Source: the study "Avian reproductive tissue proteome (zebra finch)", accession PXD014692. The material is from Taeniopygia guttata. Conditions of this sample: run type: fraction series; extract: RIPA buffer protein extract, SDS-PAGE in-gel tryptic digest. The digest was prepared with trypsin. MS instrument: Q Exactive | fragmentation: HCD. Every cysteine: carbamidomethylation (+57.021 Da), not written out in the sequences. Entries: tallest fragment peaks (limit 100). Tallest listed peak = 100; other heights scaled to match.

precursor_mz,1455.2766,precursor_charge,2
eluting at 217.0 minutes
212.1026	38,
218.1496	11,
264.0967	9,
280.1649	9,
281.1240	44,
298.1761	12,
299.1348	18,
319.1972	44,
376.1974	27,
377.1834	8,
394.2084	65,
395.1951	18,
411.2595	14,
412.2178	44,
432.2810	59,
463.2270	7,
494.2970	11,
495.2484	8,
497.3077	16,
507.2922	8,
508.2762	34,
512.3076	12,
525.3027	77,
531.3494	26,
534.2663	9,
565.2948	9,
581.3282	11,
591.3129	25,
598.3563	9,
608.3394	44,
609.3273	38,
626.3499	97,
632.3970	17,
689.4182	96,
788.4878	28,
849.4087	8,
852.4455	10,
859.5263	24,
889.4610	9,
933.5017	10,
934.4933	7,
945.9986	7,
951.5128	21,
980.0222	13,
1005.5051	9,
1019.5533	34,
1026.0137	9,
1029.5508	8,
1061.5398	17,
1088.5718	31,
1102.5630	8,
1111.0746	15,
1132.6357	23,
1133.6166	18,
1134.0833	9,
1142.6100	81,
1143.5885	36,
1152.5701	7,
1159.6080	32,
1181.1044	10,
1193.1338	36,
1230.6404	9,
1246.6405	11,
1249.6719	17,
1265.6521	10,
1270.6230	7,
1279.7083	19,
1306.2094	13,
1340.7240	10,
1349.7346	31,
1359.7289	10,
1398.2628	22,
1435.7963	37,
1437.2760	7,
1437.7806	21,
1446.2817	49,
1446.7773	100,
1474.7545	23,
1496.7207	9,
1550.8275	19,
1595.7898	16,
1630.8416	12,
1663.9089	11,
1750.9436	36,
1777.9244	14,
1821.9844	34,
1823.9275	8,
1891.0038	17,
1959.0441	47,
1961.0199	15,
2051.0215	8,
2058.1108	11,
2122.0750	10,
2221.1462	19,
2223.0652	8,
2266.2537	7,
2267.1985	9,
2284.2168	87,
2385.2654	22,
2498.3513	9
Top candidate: NPSLLTPEVHASLDK[Formyl]FLCAVGTVLTAK
Conf.: very likely, 90%
Next best: none
Monoisotopic mass: 2908.5368 Da
Bond coverage: 24 of 26
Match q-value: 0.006
Protein: Hemoglobin alpha, subunit A (HBAA, B5G3P7)
Organism: Taeniopygia guttata
Neutral mass: 2908.539 Da
Residues whose order the peaks leave open: P7-E8, A26-K27
Ion assignments:
  218.15 y2
  319.20 y3
  432.28 y4
  531.35 y5
  632.40 y6
  689.42 y7
  788.49 y8
  859.53 y9
  1019.55 y10
  1132.64 y11
  1279.71 y12
  1435.80 y13
  1550.83 y14
  1663.91 y15
  1750.94 y16
  1821.98 y17
  1959.04 y18
  980.02 y18^2
  2058.11 y19
  1029.55 y19^2
  2284.22 y21
  1142.61 y21^2
  2385.27 y22
  1193.13 y22^2
  2498.35 y23
  1249.67 y23^2
  1306.21 y24^2
  1349.73 y25^2
  1398.26 y26^2
  212.10 b2
  299.13 b3
  412.22 b4
  525.30 b5
  626.35 b6
  852.45 b8
  951.51 b9
  1088.57 b10
  1159.61 b11
  1246.64 b12
  1359.73 b13
  1474.75 b14
  1630.84 b15
  1777.92 b16
  889.46 b16^2
  1891.00 b17
  946.00 b17^2
  2051.02 b18
  1026.01 b18^2
  2122.08 b19
  1061.54 b19^2
  2221.15 b20
  1111.07 b20^2
  2267.20 y21-NH3
  1134.08 y21-NH3^2
  1340.72 y25-H2O^2
  281.12 b3-H2O
  394.21 b4-H2O
  395.20 b4-NH3
  507.29 b5-H2O
  508.28 b5-NH3
  608.34 b6-H2O
  609.33 b6-NH3
  933.50 b9-H2O
  934.49 b9-NH3
  1102.56 b20-NH3^2
  1181.10 b22-H2O^2
  1230.64 b23-H2O^2
  497.31 a5
  598.36 a6
  1446.28 parent-H2O^2
  1446.78 parent-NH3^2
  280.16 PSL-H2O internal
  298.18 PSL internal
  411.26 PSLL internal
  463.23 PEVH internal
  512.31 PSLLT internal
  534.27 PEVHA internal